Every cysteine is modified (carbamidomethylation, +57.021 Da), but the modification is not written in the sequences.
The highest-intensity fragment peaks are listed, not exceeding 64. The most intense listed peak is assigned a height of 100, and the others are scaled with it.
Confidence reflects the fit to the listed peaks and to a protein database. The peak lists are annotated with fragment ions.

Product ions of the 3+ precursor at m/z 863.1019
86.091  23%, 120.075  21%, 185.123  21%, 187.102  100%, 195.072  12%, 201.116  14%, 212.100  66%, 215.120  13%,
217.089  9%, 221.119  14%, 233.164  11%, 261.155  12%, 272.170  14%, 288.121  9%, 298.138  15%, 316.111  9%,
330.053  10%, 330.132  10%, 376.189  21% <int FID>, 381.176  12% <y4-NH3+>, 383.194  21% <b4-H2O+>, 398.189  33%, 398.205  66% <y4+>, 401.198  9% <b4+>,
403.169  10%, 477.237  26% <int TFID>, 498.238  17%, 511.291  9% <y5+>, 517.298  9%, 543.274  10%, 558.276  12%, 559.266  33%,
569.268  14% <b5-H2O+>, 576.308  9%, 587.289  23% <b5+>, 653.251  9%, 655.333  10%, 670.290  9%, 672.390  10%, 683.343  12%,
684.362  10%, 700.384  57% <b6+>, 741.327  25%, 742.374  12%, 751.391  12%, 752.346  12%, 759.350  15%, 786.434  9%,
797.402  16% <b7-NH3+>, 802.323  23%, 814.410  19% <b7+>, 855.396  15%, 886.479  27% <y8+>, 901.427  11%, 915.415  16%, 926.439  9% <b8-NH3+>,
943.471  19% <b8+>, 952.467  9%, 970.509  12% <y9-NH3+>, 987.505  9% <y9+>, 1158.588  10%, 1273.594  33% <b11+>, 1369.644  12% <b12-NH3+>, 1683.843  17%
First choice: ALSEWLNENTDLDVTFIDIPNPA 90%
PTMs: none
Organism: Escherichia coli
Measured neutral mass: 2586.284 Da
Order not shown by the fragments: A1-E4, N9-D11, L12-V14, F16-D18, P20-A23

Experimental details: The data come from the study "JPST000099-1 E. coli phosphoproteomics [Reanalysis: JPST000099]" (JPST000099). organism=Escherichia coli. Sample conditions: extract: phosphopeptide enrichment. Protein digestion was performed with trypsin. Measured on TripleTOF 5600.